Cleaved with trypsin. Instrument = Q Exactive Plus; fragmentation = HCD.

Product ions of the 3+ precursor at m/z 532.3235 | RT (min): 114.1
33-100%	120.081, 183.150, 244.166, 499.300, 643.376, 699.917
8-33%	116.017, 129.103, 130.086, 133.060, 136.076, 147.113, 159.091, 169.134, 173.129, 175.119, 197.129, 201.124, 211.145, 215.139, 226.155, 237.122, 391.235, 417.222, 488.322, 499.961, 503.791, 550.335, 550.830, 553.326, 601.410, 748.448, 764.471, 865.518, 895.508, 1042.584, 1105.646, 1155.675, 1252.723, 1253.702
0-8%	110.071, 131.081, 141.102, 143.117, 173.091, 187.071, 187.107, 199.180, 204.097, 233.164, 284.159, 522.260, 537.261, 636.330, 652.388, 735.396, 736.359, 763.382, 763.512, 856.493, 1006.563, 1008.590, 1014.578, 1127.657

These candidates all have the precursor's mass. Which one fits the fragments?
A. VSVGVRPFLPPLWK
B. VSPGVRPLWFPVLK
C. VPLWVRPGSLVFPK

The answer is C, VPLWVRPGSLVFPK.

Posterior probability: 99%
Ions assigned:
120.08: Imm-F
129.10: y1-H2O
130.09: y1-NH3
147.11: y1
159.09: Imm-W
169.13: a2
173.13: int. SL-CO
183.15: int. PL-CO
197.13: b2
201.12: int. SL
211.15: int. PL
226.16: y2-H2O
244.17: y2
391.24: y3
499.30: y13^3
550.34: y10^2
553.33: b10^2
643.38: y11^2
699.92: y12^2
748.45: y13^2
1105.65: b10